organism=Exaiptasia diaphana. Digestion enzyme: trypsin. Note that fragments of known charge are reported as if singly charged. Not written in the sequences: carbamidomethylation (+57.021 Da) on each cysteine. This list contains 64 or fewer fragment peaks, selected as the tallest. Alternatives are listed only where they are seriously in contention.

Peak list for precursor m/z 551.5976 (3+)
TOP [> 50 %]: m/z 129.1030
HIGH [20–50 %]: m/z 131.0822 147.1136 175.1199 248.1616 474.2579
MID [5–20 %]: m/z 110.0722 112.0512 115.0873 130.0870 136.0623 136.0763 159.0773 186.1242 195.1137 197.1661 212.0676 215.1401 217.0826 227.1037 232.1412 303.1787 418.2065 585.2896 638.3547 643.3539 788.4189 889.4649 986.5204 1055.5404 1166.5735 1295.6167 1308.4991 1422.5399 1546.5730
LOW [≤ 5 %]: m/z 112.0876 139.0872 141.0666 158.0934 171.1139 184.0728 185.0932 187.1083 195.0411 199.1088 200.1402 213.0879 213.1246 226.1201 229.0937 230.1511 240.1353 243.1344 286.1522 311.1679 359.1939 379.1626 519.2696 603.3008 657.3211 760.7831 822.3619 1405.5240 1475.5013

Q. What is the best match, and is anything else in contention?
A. KIEES[+79.9663]PTGKEPETK
Certainty: 0.99

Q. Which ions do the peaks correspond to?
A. 147.11 (y1) | 248.16 (y2) | 474.26 (y4) | 603.30 (y5) | 788.42 (y7) | 889.46 (y8) | 986.52 (y9) | 129.10 (y1-H2O) | 130.09 (y1-NH3) | 230.15 (y2-H2O) | 359.19 (y3-H2O) | 585.29 (y5-H2O) | 1055.54 (y10-H3PO4) | 657.32 (y12-H3PO4++)

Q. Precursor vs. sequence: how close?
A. The m/z calculates to 551.5975, so the error is +0.2 ppm.

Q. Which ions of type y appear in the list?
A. y1, y2, y4, y5, y7, y8 and y9.

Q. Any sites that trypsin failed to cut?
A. n = 2; after K1 and K9.